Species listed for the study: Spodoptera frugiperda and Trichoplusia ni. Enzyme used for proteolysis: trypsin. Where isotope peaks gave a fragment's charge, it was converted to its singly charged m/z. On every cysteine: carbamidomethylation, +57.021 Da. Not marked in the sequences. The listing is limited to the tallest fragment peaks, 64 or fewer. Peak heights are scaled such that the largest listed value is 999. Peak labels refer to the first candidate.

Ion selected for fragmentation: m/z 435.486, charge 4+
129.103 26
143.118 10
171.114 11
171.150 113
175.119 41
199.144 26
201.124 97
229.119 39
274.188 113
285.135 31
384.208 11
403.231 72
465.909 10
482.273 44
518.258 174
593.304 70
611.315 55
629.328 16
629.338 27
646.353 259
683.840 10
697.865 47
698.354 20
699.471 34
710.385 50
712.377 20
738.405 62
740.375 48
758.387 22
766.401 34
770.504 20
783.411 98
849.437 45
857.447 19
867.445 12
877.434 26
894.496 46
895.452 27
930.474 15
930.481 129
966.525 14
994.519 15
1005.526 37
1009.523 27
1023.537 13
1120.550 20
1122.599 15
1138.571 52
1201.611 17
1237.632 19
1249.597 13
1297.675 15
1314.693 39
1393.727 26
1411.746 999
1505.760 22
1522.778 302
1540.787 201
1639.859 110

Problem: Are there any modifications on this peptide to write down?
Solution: The answer is no.

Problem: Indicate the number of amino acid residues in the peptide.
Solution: The peptide is 14 residues long.

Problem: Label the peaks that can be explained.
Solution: y1 +R (175.119); y2 +V (274.188); y3 +E (403.231); y4 +D (518.258); y5 +K (646.353); y6 +H (783.411); y7 +F (930.481); y9 +RD (1201.611); y10 +L (1314.693); y11 +P (1411.746); y12 +E (1540.787); y13 +V (1639.859); b2 +VV (199.144); y5-NH3 (629.328); y10-NH3 (1297.675); y11-H2O (1393.727); y11-NH3²⁺ (697.865); y12-H2O (1522.778); a2 (171.150); internal VE-CO (201.124); internal VE (229.119); internal FH (285.135); internal PLRD (482.273); internal PLRDF (629.338); internal PLRDFH (766.401)

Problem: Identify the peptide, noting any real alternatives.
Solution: VVEPLRDFHKDEVR 0.99

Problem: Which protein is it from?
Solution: GMP synthase (glutamine-hydrolyzing) (LOC118271647, A0A9R0D7N3, Spodoptera frugiperda), residues 421 to 434; the same sequence is also encoded elsewhere (other genes: 1).

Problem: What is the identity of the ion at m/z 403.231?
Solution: That's y3 at m/z 403.231, in other words the last 3 residues (EVR), charge 1+.

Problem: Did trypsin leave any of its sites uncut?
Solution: It contains 2, located after R6 and K10.